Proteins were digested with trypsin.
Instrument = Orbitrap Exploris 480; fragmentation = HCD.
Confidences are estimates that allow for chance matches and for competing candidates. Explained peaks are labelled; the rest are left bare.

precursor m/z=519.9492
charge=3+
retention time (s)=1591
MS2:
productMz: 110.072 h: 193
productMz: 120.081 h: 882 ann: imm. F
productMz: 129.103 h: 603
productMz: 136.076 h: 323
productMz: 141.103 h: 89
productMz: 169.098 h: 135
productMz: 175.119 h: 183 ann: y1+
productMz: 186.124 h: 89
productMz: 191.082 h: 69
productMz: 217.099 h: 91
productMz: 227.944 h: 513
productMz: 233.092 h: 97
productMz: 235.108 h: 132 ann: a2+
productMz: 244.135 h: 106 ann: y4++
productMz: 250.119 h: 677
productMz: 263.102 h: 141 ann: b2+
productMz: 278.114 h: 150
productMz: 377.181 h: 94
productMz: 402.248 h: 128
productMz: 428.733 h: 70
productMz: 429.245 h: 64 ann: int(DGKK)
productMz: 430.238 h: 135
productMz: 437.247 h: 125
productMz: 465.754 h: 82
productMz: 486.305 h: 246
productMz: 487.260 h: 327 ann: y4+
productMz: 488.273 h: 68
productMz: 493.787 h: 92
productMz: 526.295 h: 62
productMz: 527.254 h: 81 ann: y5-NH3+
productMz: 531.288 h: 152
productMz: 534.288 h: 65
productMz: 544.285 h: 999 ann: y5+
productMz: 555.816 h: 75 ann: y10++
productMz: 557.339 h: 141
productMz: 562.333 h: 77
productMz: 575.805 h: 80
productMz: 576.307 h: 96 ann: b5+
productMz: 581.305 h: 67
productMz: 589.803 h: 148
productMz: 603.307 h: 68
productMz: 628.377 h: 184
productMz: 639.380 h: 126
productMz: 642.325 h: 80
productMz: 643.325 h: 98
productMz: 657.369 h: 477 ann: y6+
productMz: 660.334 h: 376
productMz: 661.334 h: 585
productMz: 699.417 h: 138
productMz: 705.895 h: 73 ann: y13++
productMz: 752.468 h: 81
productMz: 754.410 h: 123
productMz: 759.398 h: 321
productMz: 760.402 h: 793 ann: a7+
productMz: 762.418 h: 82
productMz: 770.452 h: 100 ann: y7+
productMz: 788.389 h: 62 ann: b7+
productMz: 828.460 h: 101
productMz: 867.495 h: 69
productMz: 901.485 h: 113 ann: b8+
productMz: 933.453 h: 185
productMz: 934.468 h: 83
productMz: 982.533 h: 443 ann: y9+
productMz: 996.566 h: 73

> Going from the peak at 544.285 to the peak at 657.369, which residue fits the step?
They sit 113.084 apart, and that matches leucine or isoleucine (L/I) (residue mass 113.084).

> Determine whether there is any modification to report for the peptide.
No.

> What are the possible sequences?
FDGKKPDILGPNTR (prob. 90%)